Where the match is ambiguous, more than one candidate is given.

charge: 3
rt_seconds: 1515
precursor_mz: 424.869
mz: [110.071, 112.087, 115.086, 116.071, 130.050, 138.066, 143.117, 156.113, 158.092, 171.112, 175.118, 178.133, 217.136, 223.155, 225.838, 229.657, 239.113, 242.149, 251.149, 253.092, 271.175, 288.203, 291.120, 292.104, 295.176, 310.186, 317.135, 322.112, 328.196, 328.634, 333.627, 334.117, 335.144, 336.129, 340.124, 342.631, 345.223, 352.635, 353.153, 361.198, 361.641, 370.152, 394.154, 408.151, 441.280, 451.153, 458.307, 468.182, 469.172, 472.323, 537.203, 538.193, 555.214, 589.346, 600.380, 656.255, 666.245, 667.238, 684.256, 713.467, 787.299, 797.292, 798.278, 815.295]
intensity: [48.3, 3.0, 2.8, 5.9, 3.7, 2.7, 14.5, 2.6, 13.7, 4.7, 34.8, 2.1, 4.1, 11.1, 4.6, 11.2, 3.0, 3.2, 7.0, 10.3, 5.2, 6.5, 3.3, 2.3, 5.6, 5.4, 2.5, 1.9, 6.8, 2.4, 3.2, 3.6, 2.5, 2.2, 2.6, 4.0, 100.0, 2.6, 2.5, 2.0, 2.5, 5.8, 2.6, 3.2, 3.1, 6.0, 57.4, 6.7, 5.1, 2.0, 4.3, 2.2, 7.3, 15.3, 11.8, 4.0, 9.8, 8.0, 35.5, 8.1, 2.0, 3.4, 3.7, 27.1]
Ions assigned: y1 +R = 175.118; y2 +L = 288.203; y3 +G = 345.223; y4 +L = 458.307; y4 2+ = 229.657; y5 +M = 589.346; y5 2+ = 295.176; b3 +NTH = 353.153; b4 +D = 468.182; b5 +S = 555.214; b6 +E = 684.256; b6 2+ = 342.631; b7 +M = 815.295; b7 2+ = 408.151; y1-NH3 = 158.092; y2-NH3 = 271.175; y3-NH3 = 328.196; y4-NH3 = 441.280; b3-H2O = 335.144; b3-NH3 = 336.129; b4-NH3 = 451.153; b5-H2O = 537.203; b6-H2O = 666.245; b6-H2O 2+ = 333.627; b6-NH3 2+ = 334.117; b7-H2O = 797.292; a7 = 787.299; internal LG-CO = 143.117; internal LG = 171.112; internal TH = 239.113; internal HD = 253.092; internal HDS-H2O = 322.112; internal HDS = 340.124; Imm-H = 110.071; Imm-R-NH3 = 112.087
Peptide: NTHDSEMLGLR [very strong]
Modifications: none
Molecular formula: C51H85N17O19S
Calculated monoisotopic mass: 1271.5928 Da
Share of listed intensity explained: 79%
Cleavages seen: 8 of 10
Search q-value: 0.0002
Source protein: Isoform 7 of Protein polybromo-1 (PBRM1, Q86U86-7)
Protein positions: 515-525
Measured neutral mass: 1271.585 Da

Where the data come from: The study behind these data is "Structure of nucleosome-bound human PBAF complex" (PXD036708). Sample origin: Homo sapiens. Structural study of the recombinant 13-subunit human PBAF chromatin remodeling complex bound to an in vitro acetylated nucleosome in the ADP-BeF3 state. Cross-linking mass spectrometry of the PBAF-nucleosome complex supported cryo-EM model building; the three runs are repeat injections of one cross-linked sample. PBAF (expressed in Expi293F cells) mixed 1:1 with acetylated nucleosome plus ADP-BeF3, cross-linked with DSS, acetone precipitated, reduced, alkylated, trypsin digested, C18 desalted; EASY-nLC, Q Exactive DDA, pLink2 analysis. Conditions of this sample: strain: Expi293F; material: purified recombinant PBAF complex bound to acetylated nucleosome; treatment: DSS cross-linking with ADP-BeF3. The protein sample was treated with trypsin for digestion. Note that the data were acquired on Q Exactive with HCD fragmentation.